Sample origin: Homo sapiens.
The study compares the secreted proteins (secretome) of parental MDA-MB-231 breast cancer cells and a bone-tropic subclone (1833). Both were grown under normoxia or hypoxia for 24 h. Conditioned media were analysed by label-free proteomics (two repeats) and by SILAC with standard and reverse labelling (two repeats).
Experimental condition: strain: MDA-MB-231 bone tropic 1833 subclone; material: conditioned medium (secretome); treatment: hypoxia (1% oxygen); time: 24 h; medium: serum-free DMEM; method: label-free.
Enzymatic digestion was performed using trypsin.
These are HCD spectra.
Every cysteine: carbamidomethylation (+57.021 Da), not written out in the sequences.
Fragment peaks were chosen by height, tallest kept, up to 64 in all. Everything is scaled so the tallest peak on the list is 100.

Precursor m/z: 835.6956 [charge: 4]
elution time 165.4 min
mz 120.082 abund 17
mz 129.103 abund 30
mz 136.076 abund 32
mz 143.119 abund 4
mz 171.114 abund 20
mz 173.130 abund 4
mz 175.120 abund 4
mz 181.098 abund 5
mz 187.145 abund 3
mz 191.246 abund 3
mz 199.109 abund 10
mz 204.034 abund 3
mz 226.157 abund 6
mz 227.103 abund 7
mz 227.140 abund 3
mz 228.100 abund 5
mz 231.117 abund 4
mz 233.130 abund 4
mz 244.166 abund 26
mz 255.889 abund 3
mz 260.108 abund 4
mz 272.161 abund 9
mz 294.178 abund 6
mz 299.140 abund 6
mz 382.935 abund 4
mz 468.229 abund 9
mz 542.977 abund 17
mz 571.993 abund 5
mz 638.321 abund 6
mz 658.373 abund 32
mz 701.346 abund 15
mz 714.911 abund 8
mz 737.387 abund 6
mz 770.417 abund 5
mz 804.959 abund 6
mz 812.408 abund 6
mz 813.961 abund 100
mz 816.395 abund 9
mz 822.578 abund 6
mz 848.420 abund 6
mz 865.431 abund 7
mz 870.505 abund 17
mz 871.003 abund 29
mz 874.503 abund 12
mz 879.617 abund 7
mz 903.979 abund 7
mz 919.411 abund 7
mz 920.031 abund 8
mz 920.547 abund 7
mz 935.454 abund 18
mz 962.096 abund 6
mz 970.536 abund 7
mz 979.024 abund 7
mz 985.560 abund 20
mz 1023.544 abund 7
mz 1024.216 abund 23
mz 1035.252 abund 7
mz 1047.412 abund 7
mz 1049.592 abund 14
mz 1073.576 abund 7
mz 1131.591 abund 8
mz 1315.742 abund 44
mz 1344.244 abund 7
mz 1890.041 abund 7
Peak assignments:
* 244.166 = y2 +PK
* 1315.742 = y11
* 658.373 = y11++
* 714.911 = y12++ +I
* 813.961 = y14++ +PT
* 542.977 = y14+++
* 870.505 = y15++ +L
* 920.031 = y16++ +V
* 985.560 = y17++ +M
* 1023.544 = y27+++
* 171.114 = b2 +VA
* 272.161 = b3 +T
* 129.103 = y1-H2O
* 226.157 = y2-H2O
* 227.140 = y2-NH3
* 804.959 = y14-H2O++
* 848.420 = b16-H2O++
* 143.119 = a2
* 181.098 = internal TP-H2O
* 199.109 = internal TP
* 227.103 = internal PE
* 231.117 = internal VM
* 120.082 = imm. F
* 871.003 = y15++ isotope
Rank 1: VATPVDWKDGDSVMVLPTIPEEEAKKLFPK
Probability correct: 0.90
Chemical formula: C153H243N35O46S
Bond coverage: 9 of 29
Taxon: Homo sapiens
Neutral mass: 3338.753 Da
Residues the ladder does not order: V1-A2, P4-V13, P17-T18, P20-F28, P29-K30